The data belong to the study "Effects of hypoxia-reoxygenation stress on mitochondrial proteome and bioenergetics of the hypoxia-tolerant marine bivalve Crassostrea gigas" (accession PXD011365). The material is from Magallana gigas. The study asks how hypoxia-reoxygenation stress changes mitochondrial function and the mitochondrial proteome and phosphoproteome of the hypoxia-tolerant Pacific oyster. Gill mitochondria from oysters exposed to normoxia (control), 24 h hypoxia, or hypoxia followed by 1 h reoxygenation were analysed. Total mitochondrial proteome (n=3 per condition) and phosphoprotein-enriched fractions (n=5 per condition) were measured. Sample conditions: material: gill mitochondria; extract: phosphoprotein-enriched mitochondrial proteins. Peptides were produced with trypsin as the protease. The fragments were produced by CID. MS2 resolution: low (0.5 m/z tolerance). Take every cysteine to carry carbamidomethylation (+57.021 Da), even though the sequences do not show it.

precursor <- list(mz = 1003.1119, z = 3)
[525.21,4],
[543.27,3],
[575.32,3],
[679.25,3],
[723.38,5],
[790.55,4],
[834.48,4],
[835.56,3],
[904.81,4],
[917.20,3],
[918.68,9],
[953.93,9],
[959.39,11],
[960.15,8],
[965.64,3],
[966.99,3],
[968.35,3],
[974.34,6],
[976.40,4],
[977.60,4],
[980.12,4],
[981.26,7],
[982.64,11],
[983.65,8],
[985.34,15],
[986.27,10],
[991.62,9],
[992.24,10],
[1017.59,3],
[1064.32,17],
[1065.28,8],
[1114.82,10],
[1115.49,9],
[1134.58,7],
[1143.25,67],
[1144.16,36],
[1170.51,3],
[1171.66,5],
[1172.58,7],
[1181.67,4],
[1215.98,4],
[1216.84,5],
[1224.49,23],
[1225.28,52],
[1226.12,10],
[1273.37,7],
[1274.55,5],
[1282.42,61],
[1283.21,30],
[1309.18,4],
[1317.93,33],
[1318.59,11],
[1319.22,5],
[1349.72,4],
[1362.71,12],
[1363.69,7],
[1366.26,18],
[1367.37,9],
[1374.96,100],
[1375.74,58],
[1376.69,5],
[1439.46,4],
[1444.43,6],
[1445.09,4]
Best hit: MQNADYGTYQCFATNDYGTSLSKPFK 90%
Modifications: only the fixed ones
Formula: C132H191N33O44S2
Calculated mass: 3006.3164 Da
Precursor error: -0.8 ppm
Intensity explained: 43%
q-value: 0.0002
Precursor neutral mass: 3006.314 Da
Order taken from the database: D5-Y6, C11-K26
Fragment annotation:
918.68	y16(2+)
982.64	y17(2+) +Q
1064.32	y18(2+) +Y
1114.82	y19(2+) +T
1143.25	y20(2+) +G
1282.42	y22(2+) +DY
1317.93	y23(2+) +A
1374.96	y24(2+) +N
959.39	y25(3+) +Q
723.38	b6
1172.58	b10
543.27	b5-NH3
1224.49	y21(2+) or y11-H2O